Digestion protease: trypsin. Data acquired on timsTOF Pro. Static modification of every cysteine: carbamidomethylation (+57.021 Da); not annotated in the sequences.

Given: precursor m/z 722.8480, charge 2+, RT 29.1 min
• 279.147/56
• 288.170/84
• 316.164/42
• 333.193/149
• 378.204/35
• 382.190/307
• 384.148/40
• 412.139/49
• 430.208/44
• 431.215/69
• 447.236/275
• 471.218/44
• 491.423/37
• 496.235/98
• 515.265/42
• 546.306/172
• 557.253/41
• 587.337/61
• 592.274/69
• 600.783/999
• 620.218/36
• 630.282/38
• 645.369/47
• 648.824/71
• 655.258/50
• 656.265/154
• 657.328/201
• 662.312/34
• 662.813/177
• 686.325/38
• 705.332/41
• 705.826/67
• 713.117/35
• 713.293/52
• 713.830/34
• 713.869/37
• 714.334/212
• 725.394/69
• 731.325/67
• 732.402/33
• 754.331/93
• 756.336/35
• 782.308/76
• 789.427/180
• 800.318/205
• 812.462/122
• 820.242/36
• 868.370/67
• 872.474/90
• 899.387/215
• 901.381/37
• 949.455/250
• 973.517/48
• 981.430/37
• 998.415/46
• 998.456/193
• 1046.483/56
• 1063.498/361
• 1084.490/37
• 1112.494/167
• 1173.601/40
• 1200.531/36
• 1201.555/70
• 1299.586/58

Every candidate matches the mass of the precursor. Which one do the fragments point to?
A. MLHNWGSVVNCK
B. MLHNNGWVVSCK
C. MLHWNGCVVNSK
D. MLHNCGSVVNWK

MLHNCGSVVNWK, labeled D. Totals of matched b and y ions: 6 for A, 6 for B, 5 for C and 18 for D.

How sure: high
Assigned peaks: {"y_2-NH3": 316.16, "y_2": 333.19, "b_3": 382.19, "internal-HNC": 412.14, "y_3-NH3": 430.21, "y_3": 447.24, "b_4": 496.24, "y_4": 546.31, "y_10-NH3²⁺": 592.27, "y_10²⁺": 600.78, "y_5": 645.37, "b_5": 656.27, "y_11²⁺": 657.33, "b_6": 713.29, "parent-H2O²⁺": 713.83, "parent-NH3²⁺": 714.33, "y_6": 732.40, "b_7-H2O": 782.31, "y_7": 789.43, "b_7": 800.32, "b_8": 899.39, "y_8": 949.46, "b_9-NH3": 981.43, "b_9": 998.46, "y_9-NH3": 1046.48, "y_9": 1063.50, "b_10": 1112.49}